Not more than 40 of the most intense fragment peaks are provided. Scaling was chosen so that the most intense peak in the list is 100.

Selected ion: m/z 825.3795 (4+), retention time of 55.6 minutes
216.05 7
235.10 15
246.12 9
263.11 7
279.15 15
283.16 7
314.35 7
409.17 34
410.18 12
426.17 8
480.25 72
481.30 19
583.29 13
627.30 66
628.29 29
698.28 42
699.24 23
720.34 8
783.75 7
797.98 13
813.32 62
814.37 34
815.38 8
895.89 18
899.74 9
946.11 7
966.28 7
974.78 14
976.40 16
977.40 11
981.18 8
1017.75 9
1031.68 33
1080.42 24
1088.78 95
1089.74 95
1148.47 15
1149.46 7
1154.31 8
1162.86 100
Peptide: NTYWDDRYLDNHPVTGIDFYDAFAYAR
Probability correct: 99%
Modified residues: none
Molecular formula: C152H204N38O46
Error: +2.9 ppm
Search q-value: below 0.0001
From protein: Uncharacterized protein YfmG (yfmG, O34722)
Protein's organism: Bacillus subtilis
Neutral mass: 3297.489 Da
Order not fixed by the main ion series: N1-T2, Y3-W4, D5-V14, G16-D18, A26-R27
Labelled peaks:
216.05	b2
246.12	y2
283.16	b4^2
314.35	y5^2
409.17	y3
410.18	y3 13C
480.25	y4
481.30	y4 13C
627.30	y5
628.29	y5 13C
698.28	y6
699.24	y6 13C
813.32	y7
814.37	y7 13C
895.89	b14^2
946.11	b15^2
976.40	y8
977.40	y8 13C
1088.78	b18^2

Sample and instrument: Biological source: Bacillus subtilis subsp. subtilis NCIB 3610 = ATCC 6051 = DSM 10. Digested with trypsin. Peptide fragmentation: HCD. Low-resolution MS/MS; allow 0.5 m/z on fragment masses.